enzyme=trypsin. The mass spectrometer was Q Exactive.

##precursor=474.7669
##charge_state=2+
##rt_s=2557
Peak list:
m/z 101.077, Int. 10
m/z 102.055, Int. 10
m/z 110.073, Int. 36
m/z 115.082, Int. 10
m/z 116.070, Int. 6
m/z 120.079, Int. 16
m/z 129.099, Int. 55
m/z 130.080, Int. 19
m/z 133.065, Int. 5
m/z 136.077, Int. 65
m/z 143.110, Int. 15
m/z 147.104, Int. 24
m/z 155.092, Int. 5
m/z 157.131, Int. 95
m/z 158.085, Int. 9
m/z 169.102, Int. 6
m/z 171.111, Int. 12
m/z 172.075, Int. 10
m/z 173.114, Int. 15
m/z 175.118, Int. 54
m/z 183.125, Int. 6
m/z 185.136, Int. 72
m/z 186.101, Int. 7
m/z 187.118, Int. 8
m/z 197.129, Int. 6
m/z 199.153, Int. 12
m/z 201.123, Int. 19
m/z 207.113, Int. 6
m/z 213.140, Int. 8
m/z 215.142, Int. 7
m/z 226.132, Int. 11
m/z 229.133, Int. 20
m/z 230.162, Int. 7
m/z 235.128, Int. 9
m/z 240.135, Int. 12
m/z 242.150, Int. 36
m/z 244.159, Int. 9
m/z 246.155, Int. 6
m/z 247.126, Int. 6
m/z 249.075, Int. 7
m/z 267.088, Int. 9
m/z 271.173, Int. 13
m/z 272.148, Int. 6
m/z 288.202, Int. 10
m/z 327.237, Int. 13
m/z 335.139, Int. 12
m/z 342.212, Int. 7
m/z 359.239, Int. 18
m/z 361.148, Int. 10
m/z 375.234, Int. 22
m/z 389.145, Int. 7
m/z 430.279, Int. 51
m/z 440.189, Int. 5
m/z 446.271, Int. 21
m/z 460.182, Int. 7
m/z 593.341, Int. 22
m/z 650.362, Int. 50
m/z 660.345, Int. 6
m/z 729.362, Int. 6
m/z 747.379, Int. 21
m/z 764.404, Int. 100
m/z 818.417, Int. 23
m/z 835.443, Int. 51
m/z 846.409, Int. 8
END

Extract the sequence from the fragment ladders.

Precursor (2+) at m/z 474.7669: neutral mass 947.519 Da.

y series | from C-terminus | start H2O + H+ (19.018):
y1 175.118: +156.100 = R
y2 288.202: +113.084 = L/I
y3 359.239: +71.037 = A
y4 430.279: +71.040 = A
y5 593.341: +163.062 = Y
y6 650.362: +57.021 = G
y7 764.404: +114.042 = N
y8 835.443: +71.039 = A
What remains between the final y ion and the whole peptide (MH+)? 113.08 = L/I

LANGYAALR, calculated mass 947.519 Da, is the peptide that was matched. Note that the steps do not separate L from I.

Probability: 0.99
Peak annotations:
* 175.12 = y1
* 288.20 = y2
* 359.24 = y3
* 430.28 = y4
* 593.34 = y5
* 650.36 = y6
* 764.40 = y7
* 835.44 = y8
* 342.21 = y3-NH3
* 747.38 = y7-NH3
* 818.42 = y8-NH3
* 157.13 = a2
* 271.17 = a3
* 136.08 = immonium Y